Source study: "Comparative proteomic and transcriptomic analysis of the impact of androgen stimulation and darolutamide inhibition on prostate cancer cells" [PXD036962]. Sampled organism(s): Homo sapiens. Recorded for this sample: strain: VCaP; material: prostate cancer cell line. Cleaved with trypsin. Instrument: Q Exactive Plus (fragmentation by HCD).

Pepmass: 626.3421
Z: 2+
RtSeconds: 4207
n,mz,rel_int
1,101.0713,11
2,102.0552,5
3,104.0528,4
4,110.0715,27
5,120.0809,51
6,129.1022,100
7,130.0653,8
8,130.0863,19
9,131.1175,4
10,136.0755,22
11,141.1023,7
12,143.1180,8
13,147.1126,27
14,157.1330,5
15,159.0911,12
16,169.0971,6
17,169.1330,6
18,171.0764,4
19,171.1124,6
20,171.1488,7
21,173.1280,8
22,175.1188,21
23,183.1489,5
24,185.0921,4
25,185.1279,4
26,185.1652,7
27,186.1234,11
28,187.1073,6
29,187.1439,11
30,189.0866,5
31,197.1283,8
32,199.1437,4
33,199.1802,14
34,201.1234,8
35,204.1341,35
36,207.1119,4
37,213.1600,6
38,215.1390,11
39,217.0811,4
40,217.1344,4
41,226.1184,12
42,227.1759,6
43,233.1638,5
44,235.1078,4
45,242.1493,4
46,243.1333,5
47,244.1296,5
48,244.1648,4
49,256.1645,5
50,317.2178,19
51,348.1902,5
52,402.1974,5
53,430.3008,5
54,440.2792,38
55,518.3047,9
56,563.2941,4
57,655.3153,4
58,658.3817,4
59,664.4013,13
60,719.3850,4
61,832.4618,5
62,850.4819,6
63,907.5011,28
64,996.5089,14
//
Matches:
  TDKGWSFLLGK - secure, 99%
Mods: none
Molecular formula: C59H90N14O16
Theoretical neutral mass: 1250.6659 Da
Precursor mass error: +3.0 ppm
Intensity explained: 49%
Source protein: Leucyl-cystinyl aminopeptidase (LNPEP, Q9UIQ6)
Species: Homo sapiens
Neutral mass: 1250.670 Da
Order not shown by the fragments: T1-D2, S6-F7
Annotated peaks:
  129.10 y1-H2O
  120.08 imm(F)
  204.13 y2
  907.50 y8
  147.11 y1
  317.22 y3
  130.09 y1-NH3
  664.40 y6
  159.09 imm(W)
  186.12 y2-H2O
  518.30 y9++
  187.11 y2-NH3
  850.48 y7
  402.20 b4
  430.30 y4
  189.09 a2
  348.19 internal SFL
  217.08 b2